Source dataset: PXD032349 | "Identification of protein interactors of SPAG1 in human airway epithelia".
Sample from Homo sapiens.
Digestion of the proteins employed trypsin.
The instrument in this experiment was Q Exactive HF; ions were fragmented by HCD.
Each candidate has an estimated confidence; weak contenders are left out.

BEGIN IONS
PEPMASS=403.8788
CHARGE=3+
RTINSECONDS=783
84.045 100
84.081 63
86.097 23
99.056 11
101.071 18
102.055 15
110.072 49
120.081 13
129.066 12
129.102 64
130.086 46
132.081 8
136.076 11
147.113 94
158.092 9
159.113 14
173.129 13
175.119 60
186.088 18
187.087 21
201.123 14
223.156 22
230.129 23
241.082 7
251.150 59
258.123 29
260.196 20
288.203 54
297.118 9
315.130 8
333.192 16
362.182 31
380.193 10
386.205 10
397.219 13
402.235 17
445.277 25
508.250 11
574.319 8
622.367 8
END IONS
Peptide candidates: {"HLEQQEGQLK": "confident"}
Explained intensity: 64% | Bond coverage: 7 of 9 | Species: Homo sapiens | Residues whose order the peaks leave open: H1-L2, G7-Q8
Fragment assignments:
147.11	y1
260.20	y2
445.28	y4
574.32	y5
251.15	b2
380.19	b3
508.25	b4
129.10	y1-H2O
130.09	y1-NH3
362.18	b3-H2O
223.16	a2
297.12	int QEG-H2O
315.13	int QEG
84.05	immonium E-H2O
84.08	immonium K-NH3
86.10	immonium L/I
101.07	immonium Q
102.06	immonium E
110.07	immonium H